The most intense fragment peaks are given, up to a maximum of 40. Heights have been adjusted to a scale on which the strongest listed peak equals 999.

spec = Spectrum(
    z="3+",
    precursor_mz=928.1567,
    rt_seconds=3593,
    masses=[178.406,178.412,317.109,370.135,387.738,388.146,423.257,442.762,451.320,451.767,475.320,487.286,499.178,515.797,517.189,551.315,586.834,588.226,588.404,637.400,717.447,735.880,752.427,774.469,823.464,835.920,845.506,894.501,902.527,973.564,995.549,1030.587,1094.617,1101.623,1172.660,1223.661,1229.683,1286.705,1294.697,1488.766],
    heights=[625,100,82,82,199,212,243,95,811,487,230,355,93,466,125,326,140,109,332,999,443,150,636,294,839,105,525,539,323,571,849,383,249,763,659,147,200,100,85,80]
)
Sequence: [+304.2071]-GILEGAGAGAAGGSDAEVTAADWK[+304.2071] - almost certain
Modified residues: a TMTpro tag on the N-terminus and a TMTpro tag on K24; Share of listed intensity explained: 72%; Species: Homo sapiens; Observed mass: 2781.448 Da
Peak assignments: 317.109: int. GGSD, 451.320: y1, 475.320: b2, 588.404: b3, 637.400: y2, 717.447: b4, 752.427: y3, 774.469: b5, 823.464: y4, 845.506: b6, 894.501: y5, 902.527: b7, 973.564: b8, 995.549: y6, 1030.587: b9, 1094.617: y7, 1101.623: b10, 1172.660: b11, 1223.661: y8, 1229.683: b12, 1286.705: b13, 1294.697: y9, 1488.766: b15

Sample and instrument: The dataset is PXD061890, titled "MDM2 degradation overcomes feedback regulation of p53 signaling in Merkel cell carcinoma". This one is from Homo sapiens. Digestion enzyme: trypsin. Mass spectrometer: Orbitrap Fusion Lumos. Fragmentation method: HCD.